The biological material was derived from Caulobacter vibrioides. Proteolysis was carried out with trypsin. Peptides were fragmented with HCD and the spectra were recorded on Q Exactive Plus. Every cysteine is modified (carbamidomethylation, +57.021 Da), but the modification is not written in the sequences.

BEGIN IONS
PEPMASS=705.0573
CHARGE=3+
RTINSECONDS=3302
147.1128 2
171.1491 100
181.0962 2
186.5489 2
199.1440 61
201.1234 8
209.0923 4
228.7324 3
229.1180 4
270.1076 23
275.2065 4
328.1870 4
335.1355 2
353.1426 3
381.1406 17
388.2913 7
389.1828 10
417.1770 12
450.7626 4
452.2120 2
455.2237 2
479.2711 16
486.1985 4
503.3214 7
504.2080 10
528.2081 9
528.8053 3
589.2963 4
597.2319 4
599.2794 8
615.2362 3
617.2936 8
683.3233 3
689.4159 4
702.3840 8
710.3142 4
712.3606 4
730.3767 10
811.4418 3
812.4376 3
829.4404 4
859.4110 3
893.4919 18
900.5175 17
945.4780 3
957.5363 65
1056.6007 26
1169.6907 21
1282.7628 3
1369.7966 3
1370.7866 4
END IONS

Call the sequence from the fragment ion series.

For precursor m/z 705.0573 and charge 3+: neutral mass 2112.150 Da.

y series, read from the C-terminus, beginning at water plus a proton (19.018):
y1 147.1128: +128.0950 = K
y2 275.2065: +128.0937 = K
y3 388.2913: +113.0848 = L/I
y4 503.3214: +115.0301 = D
y? 689.4159: +186.0945 = a gap that may be W, or S + V (this step gives no order)
y? 900.5175: +211.1016 = a gap that may be N + P (this step gives no order)
y? 957.5363: +57.0188 = G
y? 1056.6007: +99.0644 = V
y? 1169.6907: +113.0900 = L/I
y? 1282.7628: +113.0721 = L/I
y? 1369.7966: +87.0338 = S
Subtracting the last y ion from MH+: 743.36 = an unassigned stretch

b series from the N-terminal end, starting value H+ (1.007):
b2 199.1440: +198.1367 = a gap consistent with V + V
b3 328.1870: +129.0430 = E

Given the precursor mass, the b ion at 328.1870 and the y ion at 1369.7966 break bonds that are 416.18 apart: an unassigned stretch

Reading, N- to C-terminus: (198.1367 Da)E(416.18 Da)SLLVG(211.1016 Da)(186.0945 Da)DLKK (unresolved stretches are given as masses). Any L could be I.

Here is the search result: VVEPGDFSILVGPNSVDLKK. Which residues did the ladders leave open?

198.1367 Da is VV, whose residues add up to 198.137.
416.18 Da is PGDF, whose residues add up to 416.170.
211.1016 Da is PN, whose residues add up to 211.096.
186.0945 Da is SV, whose residues add up to 186.100.
Whole peptide: calculated 2112.147 Da, measured 2112.150.

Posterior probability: 99%
Matched peaks:
171.1491,a2+
957.5363,y9+
199.1440,b2+
1056.6007,y10+
270.1076,int. PGD
1169.6907,y11+
893.4919,y17++
900.5175,y8+
479.2711,y9++
417.1770,int. PGDF
504.2080,int. PGDFS
617.2936,int. PGDFSI
201.1234,int. SI
503.3214,y4+
388.2913,y3+
689.4159,y6+
328.1870,b3+
275.2065,y2+
229.1180,int. VE
450.7626,y8++
1369.7966,y13+
1282.7628,y12+
528.8053,y10++
147.1128,y1+